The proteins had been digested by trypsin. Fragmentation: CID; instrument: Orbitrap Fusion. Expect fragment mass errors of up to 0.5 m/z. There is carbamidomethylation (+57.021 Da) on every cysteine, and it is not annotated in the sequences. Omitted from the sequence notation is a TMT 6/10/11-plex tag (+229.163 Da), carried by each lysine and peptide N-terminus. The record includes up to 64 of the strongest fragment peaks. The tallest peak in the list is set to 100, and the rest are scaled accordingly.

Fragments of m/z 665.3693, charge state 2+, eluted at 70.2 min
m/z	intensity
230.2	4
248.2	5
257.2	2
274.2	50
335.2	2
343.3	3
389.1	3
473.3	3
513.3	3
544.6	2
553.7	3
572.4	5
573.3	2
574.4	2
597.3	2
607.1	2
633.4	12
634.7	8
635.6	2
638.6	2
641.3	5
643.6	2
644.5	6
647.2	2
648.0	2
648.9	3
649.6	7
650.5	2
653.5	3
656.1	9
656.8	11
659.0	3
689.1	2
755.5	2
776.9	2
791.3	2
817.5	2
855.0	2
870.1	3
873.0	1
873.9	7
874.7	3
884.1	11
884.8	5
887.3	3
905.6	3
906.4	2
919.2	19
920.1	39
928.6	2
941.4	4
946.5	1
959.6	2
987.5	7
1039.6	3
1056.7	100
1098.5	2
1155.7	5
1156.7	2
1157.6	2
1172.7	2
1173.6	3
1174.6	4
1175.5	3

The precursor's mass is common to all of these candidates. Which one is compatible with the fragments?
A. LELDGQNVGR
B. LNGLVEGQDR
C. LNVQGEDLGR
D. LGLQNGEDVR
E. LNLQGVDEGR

Answer: D

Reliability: secure, 98%
Identified fragments: {"y2-NH3": 257.2, "y2": 274.2, "b1": 343.3, "y3": 389.1, "b3": 513.3, "b4": 641.3, "p-H2O(2+)": 656.1, "b5": 755.5, "b7": 941.4, "y9": 987.5, "b8-NH3": 1039.6, "b8": 1056.7, "b9": 1155.7, "b9+i": 1156.7}